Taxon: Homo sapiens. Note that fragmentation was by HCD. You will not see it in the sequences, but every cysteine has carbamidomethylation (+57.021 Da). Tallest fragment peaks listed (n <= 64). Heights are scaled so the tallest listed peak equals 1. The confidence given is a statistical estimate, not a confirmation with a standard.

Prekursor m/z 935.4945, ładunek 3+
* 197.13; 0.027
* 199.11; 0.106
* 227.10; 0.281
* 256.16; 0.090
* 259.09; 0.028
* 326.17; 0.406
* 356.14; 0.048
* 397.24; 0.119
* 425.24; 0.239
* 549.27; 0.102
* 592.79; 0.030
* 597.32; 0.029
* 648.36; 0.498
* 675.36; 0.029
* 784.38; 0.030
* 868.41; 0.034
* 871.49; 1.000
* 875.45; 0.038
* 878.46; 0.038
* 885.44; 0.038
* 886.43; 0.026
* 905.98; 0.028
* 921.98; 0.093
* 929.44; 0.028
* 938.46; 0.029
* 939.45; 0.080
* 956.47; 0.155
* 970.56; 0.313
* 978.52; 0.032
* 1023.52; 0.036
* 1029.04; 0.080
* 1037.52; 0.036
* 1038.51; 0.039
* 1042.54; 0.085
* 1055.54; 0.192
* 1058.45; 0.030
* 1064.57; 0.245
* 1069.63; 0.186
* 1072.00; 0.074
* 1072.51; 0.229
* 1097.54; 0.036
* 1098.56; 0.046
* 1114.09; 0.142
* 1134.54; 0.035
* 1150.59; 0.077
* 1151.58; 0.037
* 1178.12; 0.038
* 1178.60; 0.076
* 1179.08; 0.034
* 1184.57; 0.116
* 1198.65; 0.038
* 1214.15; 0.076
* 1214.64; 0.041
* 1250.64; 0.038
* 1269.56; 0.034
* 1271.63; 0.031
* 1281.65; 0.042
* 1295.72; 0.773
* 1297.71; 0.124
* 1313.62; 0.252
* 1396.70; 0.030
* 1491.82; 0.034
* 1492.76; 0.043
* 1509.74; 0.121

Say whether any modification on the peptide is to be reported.
Modifications to report: none.

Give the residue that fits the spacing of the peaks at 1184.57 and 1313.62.
The residue mass of glutamate (E) is 129.04, which matches the gap of 129.05.

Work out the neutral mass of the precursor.
That works out to 2803.462 Da: (m/z − 1.00728) × 3.

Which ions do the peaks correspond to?
- y6, 675.36
- y8, 871.49
- y9, 970.56
- y10, 1069.63
- y11, 1198.65
- y12, 1295.72
- y12(2+), 648.36
- y14, 1491.82
- b3, 256.16
- b8, 784.38
- b9, 885.44
- b10, 956.47
- b11, 1055.54
- b12, 1184.57
- b13, 1313.62
- b15, 1509.74
- b9-17, 868.41
- b10-18, 938.46
- b10-17, 939.45
- b11-18, 1037.52
- b11-17, 1038.51
- int(PV), 197.13
- int(EP-28), 199.11
- int(EP), 227.10
- int(EE), 259.09
- int(EPV), 326.17
- int(EEP), 356.14
- int(VPEV), 425.24

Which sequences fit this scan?
AALLGNEDTAVEEPVPEVVPVQVETAK - almost certain, 99%